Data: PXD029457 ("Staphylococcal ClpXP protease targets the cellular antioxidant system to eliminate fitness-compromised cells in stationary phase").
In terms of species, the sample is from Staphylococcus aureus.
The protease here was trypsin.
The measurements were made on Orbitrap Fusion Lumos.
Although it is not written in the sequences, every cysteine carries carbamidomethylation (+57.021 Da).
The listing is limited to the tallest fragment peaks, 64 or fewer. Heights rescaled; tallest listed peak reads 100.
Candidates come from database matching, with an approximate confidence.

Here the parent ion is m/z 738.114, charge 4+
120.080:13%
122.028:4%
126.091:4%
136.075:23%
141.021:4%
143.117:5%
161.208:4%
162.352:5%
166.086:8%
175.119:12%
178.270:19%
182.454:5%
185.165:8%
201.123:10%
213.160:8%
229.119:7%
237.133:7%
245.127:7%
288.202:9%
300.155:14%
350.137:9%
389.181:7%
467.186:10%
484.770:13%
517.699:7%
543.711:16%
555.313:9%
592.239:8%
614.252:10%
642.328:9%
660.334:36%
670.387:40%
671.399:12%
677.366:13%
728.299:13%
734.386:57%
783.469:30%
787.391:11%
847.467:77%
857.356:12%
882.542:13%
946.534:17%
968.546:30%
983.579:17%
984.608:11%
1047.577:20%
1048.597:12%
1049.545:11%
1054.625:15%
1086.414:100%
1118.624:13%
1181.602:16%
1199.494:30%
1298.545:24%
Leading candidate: VHDDFNENDLVLGEYAATVIGM(ox)EILR, almost certain, 99%
Modifications: oxidation on M22; Chemical formula: C129H201N33O44S; Theoretical neutral mass: 2948.4226 Da; Matched intensity: 74%; Bonds covered: 16 of 25; Neutral mass: 2948.427 Da; Residues the ladder does not order: V1-H2, N8-D9, L12-A16, M22-I24
Annotated peaks: 1086.414: b9+, 847.467: y7+, 734.386: y6+, 670.387: y6-CH4SO+, 660.334: y5-NH3+, 783.469: y7-CH4SO+, 1199.494: b10+, 1298.545: b11+, 136.075: immonium Y, 1047.577: y9+, 946.534: y8+, 543.711: b9++, 1054.625: y10-CH4SO+, 300.155: internal LGE, 677.366: y5+, 728.299: b6+, 1118.624: y10+, 882.542: y8-CH4SO+, 120.080: immonium F, 175.119: y1+, 857.356: b7+, 467.186: b4+, 201.123: internal TV, 614.252: b5+, 350.137: internal GEY, 288.202: y2+, 185.165: internal LV-CO, 213.160: internal LV, 237.133: b2+, 229.119: internal DL